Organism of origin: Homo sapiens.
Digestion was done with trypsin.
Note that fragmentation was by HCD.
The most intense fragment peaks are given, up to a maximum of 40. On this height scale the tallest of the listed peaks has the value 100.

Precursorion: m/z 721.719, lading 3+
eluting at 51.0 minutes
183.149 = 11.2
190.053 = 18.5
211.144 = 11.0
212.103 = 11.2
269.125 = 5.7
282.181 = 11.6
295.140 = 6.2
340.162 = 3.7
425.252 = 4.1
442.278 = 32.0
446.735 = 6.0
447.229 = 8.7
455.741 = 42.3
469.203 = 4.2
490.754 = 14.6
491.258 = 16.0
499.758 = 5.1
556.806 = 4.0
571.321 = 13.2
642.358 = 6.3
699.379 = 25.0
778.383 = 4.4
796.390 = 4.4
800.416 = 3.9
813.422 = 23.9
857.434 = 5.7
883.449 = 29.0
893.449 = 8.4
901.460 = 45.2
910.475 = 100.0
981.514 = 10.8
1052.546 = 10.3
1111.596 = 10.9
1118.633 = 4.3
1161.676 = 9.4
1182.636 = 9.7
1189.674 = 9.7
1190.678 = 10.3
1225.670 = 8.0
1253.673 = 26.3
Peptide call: [+42.0106]-M[+15.9949]FPRPLTPLAAPNGAEPLGR [very strong, 99%]
Elemental formula: C97H155N27O27S | Bonds covered: 12 of 19 | Protein: Carbohydrate sulfotransferase 14 (CHST14, Q8NCH0) | Protein positions: 1-20 | Species: Homo sapiens | Precursor neutral mass: 2162.135 Da
Annotation: 183.149 is int PL-CO | 190.053 is b1 | 211.144 is int PL | 212.103 is int PN | 269.125 is int PNG | 282.181 is int PLA | 340.162 is int APNG | 425.252 is y4-NH3 | 442.278 is y4 | 446.735 is y9-H2O++ | 447.229 is y9-NH3++ | 455.741 is y9++ | 469.203 is int PNGAE | 490.754 is b8-H2O++ | 491.258 is y10++ | 499.758 is b8++ | 571.321 is y5 | 642.358 is y6 | 699.379 is y7 | 796.390 is y8-NH3 | 800.416 is b6 | 813.422 is y8 | 883.449 is b7-H2O | 893.449 is y9-NH3 | 901.460 is b7 | 910.475 is y9 | 981.514 is y10 | 1052.546 is y11 | 1111.596 is b9 | 1118.633 is b10-CH4SO | 1182.636 is b10 | 1189.674 is b11-CH4SO | 1190.678 is b11-CH4SO 13C | 1225.670 is a11 | 1253.673 is b11